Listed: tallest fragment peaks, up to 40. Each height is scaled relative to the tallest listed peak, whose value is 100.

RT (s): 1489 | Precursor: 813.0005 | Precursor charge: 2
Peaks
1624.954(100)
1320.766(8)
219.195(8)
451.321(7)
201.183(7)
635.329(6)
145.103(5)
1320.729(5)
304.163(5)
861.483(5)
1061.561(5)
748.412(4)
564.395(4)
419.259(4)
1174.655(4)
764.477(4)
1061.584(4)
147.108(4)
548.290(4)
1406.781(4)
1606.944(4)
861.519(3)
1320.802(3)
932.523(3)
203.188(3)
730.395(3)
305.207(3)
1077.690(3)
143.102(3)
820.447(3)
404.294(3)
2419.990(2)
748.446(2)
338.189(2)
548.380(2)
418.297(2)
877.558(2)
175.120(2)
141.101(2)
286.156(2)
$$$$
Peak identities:
precursor	1624.95
y1	451.32
b3	635.33
b5	861.48
b4	748.41
y2	564.40
b1	419.26
b8	1174.66
y4	764.48
b7	1061.58
b2	548.29
b6	932.52
b4-H2O	730.40
y7	1077.69
y5	877.56
Possible peptides: {"[iTRAQ8plex]-NESLIAELK[iTRAQ8plex]": 0.99}
Modifications: an iTRAQ 8-plex tag on the N-terminus and an iTRAQ 8-plex tag on K9 | Chemical formula: C58[13C]14H125N17[15N]2O22 | Calculated monoisotopic mass: 1623.9657 Da | Intensity explained: 63% | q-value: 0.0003 | Neutral mass: 1623.986 Da | Order taken from the database: none

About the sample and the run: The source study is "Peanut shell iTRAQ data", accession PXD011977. This one is from Arachis hypogaea. Conditions of this sample: run type: fraction series; material: shell; extract: high-pH reversed-phase peptide fraction; itraq channels: mixed treatment conditions. Enzyme used for proteolysis: trypsin. Instrument: TripleTOF 5600.